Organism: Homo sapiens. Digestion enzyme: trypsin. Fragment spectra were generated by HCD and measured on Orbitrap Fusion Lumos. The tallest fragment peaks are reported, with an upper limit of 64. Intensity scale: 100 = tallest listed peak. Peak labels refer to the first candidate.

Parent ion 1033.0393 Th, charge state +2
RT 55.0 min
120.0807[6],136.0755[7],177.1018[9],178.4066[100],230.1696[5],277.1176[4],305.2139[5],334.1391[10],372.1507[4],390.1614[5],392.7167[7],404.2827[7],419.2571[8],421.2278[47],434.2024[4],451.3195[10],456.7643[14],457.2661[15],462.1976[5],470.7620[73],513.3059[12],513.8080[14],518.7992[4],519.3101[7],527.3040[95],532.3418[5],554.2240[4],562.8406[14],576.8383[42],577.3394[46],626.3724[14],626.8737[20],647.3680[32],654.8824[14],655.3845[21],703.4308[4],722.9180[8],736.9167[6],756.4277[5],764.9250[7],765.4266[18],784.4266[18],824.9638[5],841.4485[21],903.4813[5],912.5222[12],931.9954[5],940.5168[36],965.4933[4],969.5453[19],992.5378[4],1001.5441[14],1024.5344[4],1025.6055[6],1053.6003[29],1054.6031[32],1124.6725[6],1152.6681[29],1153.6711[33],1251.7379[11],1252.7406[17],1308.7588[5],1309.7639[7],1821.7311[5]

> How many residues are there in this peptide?
It contains 17 residues.

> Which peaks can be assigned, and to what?
390.1614 (y4) | 419.2571 (b1) | 532.3418 (b2) | 647.3680 (b3) | 784.4266 (b4) | 841.4485 (b5) | 940.5168 (b6) | 1053.6003 (b7) | 1152.6681 (b8) | 576.8383 (b8++) | 1251.7379 (b9) | 626.3724 (b9++) | 1308.7588 (b10) | 654.8824 (b10++) | 764.9250 (b12++) | 372.1507 (y4-H2O) | 756.4277 (a4) | 912.5222 (a6) | 1025.6055 (a7) | 1124.6725 (a8) | 334.1391 (internal GFE) | 120.0807 (imm(F)) | 136.0755 (imm(Y)) | 305.2139 (whole tag) | 577.3394 (b8++ 13C) | 626.8737 (b9++ 13C) | 655.3845 (b10++ 13C) | 1054.6031 (b7 13C) | 1153.6711 (b8 13C) | 1309.7639 (b10 13C)

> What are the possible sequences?
1) [TMTpro]-NLDHGVLVVGYGFEGAN (prob. 99%)